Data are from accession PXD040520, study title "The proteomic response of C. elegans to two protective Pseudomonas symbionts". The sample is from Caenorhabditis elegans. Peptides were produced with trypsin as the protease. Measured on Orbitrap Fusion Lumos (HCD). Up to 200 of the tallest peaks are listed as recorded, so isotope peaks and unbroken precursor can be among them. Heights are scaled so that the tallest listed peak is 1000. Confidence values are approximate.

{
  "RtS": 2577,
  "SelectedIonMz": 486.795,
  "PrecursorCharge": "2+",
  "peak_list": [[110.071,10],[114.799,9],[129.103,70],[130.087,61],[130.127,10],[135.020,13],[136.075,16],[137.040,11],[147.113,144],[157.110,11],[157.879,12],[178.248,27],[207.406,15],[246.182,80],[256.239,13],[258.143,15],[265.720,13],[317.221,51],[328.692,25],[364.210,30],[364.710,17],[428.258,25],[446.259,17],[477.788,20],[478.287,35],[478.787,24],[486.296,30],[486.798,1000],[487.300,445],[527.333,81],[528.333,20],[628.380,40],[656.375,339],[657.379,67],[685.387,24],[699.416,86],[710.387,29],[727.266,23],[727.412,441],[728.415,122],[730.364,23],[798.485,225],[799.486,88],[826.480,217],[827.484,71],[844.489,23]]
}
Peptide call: RITGVEAVK
Match probability: 99%
Mods: none
Elemental formula: C42H77N13O13
Monoisotopic mass: 971.5764 Da
Explained intensity: 94%
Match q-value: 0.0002
Source protein: T-complex protein 1 subunit epsilon (cct-5, P47209)
Species: Caenorhabditis elegans
Marked peaks:
- 129.103: y1-H2O+
- 130.087: y1-NH3+
- 147.113: y1+
- 246.182: y2+
- 258.143: internal TGV
- 317.221: y3+
- 328.692: b6++
- 364.210: b7++
- 364.710: b7++ isotope
- 428.258: b4+
- 446.259: y4+
- 477.788: parent-H2O++
- 478.287: parent-NH3++
- 478.787: parent-NH3++ isotope
- 486.798: parent++
- 487.300: parent++ isotope
- 527.333: b5+
- 528.333: b5+ isotope
- 628.380: a6+
- 656.375: b6+
- 657.379: b6+ isotope
- 685.387: y7-H2O+
- 699.416: a7+
- 710.387: b7-NH3+
- 727.412: b7+
- 728.415: b7+ isotope
- 798.485: a8+
- 799.486: a8+ isotope
- 826.480: b8+
- 827.484: b8+ isotope